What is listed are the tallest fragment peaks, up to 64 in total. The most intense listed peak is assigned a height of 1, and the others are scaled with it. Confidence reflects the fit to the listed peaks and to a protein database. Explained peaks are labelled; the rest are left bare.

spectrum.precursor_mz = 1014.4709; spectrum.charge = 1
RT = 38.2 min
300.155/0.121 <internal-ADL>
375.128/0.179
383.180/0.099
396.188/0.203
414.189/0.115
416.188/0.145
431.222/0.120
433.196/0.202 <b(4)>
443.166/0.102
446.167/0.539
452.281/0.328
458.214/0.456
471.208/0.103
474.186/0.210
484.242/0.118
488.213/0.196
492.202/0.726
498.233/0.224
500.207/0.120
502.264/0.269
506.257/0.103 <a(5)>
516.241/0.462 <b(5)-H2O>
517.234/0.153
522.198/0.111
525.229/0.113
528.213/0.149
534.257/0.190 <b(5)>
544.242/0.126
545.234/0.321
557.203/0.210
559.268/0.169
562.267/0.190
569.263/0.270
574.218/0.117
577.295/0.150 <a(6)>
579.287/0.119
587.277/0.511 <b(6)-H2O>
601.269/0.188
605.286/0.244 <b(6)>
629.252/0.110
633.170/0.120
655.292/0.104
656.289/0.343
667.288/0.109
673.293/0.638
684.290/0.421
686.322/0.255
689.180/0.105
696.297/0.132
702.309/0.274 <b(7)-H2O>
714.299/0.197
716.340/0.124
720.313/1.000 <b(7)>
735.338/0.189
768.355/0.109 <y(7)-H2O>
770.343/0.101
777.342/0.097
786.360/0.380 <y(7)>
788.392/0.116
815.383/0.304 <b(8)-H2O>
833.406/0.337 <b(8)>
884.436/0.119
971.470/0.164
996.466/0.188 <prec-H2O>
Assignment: EVFGTADLY
Reliability: confident
Chemical formula: C47H67N9O16
Monoisotopic mass: 1013.4706 Da
Share of listed intensity explained: 32%
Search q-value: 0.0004
Protein: DnaJ homolog subfamily C member 9 (DNAJC9, Q8WXX5)
Protein positions: 9-17
Organism: Homo sapiens
Neutral mass: 1013.464 Da
Order taken from the database: E1-V2, F3-G4

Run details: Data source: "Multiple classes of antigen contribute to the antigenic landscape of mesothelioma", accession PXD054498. Sample organism: Homo sapiens. The study maps the HLA class I immunopeptidome of mesothelioma to find candidate vaccine antigens such as cancer-testis antigens, endogenous retrovirus peptides and modified peptides. This deposit holds four pleural effusion cell samples, one per patient with epithelioid mesothelioma, each analysed once; there is no control group. Recorded for this sample: material: pleural effusion cells; clinical group: epithelioid malignant pleural mesothelioma; extract: HLA class I peptides (W6/32 immunoprecipitation). No digest: the peptides were measured without adding a protease. Instrument of acquisition: Bruker Daltonics timsTOF series.